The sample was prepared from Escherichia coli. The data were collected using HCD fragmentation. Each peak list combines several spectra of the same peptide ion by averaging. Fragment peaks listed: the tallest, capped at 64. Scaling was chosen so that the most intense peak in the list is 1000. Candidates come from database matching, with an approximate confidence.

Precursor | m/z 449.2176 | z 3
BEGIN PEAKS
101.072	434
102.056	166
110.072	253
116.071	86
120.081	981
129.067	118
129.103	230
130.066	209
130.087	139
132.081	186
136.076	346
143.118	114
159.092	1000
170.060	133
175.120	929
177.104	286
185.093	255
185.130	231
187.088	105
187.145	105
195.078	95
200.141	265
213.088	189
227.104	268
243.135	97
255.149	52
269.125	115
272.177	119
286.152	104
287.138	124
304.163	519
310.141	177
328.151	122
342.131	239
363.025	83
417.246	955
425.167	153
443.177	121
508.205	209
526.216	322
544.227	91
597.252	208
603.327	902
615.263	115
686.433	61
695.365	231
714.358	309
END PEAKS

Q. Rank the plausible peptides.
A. {"DPETTAQWIER": "99%"}

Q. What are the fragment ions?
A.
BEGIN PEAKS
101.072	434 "immonium Q"
102.056	166 "immonium E"
110.072	253 "n/a"
116.071	86 "n/a"
120.081	981 "n/a"
129.067	118 "n/a"
129.103	230 "n/a"
130.066	209 "n/a"
130.087	139 "n/a"
132.081	186 "n/a"
136.076	346 "n/a"
143.118	114 "n/a"
159.092	1000 "immonium W"
170.060	133 "n/a"
175.120	929 "y_1"
177.104	286 "n/a"
185.093	255 "a_2"
185.130	231 "n/a"
187.088	105 "n/a"
187.145	105 "n/a"
195.078	95 "b_2-H2O"
200.141	265 "n/a"
213.088	189 "b_2"
227.104	268 "internal PE"
243.135	97 "internal IE"
255.149	52 "n/a"
269.125	115 "n/a"
272.177	119 "n/a"
286.152	104 "y_2-H2O"
287.138	124 "y_2-NH3"
304.163	519 "y_2"
310.141	177 "internal PET-H2O"
328.151	122 "internal PET"
342.131	239 "b_3"
363.025	83 "n/a"
417.246	955 "y_3"
425.167	153 "b_4-H2O"
443.177	121 "b_4"
508.205	209 "n/a"
526.216	322 "b_5-H2O"
544.227	91 "b_5"
597.252	208 "b_6-H2O"
603.327	902 "y_4"
615.263	115 "b_6"
686.433	61 "n/a"
695.365	231 "n/a"
714.358	309 "y_5-NH3"
END PEAKS

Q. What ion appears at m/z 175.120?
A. mz=175.120; ion=y_1; description=the last residue (R), charge 1+